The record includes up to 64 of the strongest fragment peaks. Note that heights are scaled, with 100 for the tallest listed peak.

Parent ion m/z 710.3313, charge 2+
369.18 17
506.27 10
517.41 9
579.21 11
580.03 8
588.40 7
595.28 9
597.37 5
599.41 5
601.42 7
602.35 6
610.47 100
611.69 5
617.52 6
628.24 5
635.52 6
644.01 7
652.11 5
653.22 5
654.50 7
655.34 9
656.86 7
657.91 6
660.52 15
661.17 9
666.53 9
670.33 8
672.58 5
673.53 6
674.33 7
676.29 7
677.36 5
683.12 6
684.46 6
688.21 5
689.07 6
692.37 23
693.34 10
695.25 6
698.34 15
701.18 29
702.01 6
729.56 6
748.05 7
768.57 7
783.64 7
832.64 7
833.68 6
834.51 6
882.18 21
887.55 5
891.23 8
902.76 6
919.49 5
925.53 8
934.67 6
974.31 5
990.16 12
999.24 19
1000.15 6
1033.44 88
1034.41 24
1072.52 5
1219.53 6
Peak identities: {"369.18": "b3-H2O", "517.41": "y10++", "599.41": "b5", "610.47": "y11++", "661.17": "y12++", "674.33": "y7-H2O", "692.37": "y7", "693.34": "y7 M+1", "701.18": "precursor-H2O++", "925.53": "b8-H2O", "1033.44": "y10", "1034.41": "y10 M+1", "1219.53": "y11"}
Proposed sequence: VTWPDESKAGGSW
P(correct): 90%
Chemical formula: C64H90N16O21
Calculated mass: 1418.6466 Da
Matched intensity: 47%
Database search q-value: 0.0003
Protein match: Carboxypeptidase N subunit 2 (CPN2, P22792)
Protein's organism: Homo sapiens
Observed mass: 1418.648 Da
Cleavage: one end was not made by the enzyme
Order not fixed by the main ion series: P4-D5, S7-W13

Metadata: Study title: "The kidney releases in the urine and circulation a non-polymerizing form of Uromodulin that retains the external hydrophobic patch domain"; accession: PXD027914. The material is from Homo sapiens. Recorded for this sample: method: Orbitrap Fusion Lumos, chymotrypsin digest, CID. Digestion protease: chymotrypsin. Fragmentation | CID. Fragment tolerance: 0.5 m/z.